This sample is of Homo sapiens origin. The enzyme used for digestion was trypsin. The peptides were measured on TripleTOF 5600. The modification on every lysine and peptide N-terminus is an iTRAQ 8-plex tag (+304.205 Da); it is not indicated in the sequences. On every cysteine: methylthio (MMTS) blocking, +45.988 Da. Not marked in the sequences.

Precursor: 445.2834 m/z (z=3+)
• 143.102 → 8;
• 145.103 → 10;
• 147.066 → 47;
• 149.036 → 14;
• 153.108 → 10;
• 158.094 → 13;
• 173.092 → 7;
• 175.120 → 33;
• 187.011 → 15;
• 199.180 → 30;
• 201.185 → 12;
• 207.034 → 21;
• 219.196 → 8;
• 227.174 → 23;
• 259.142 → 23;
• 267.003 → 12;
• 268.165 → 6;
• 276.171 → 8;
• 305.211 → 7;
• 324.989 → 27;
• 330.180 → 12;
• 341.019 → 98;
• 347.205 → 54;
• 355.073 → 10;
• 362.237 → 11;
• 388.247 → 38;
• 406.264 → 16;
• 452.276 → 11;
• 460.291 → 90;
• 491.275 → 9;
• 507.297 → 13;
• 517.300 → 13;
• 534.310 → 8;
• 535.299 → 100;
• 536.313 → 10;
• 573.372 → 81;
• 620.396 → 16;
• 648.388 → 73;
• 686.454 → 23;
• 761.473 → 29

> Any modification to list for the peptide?
Modifications to report: none.

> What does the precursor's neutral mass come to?
Result 1332.828 Da; calc: (m/z − 1.00728) × 3.

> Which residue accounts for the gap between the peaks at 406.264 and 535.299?
Here the gap is 129.035, a match for glutamate (E) with its residue mass of 129.043.

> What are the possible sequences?
TEIIILATR
Certainty: 99%

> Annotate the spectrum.
158.094 -> y1-NH3+; 173.092 -> int. AT; 175.120 -> y1+; 199.180 -> int. II-CO; 227.174 -> int. II; 259.142 -> y2-NH3+; 276.171 -> y2+; 305.211 -> tag ion; 330.180 -> y3-NH3+; 347.205 -> y3+; 406.264 -> b1+; 460.291 -> y4+; 517.300 -> b2-H2O+; 535.299 -> b2+; 573.372 -> y5+; 620.396 -> a3+; 648.388 -> b3+; 686.454 -> y6+; 761.473 -> b4+

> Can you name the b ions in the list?
b1, b2, b3 and b4.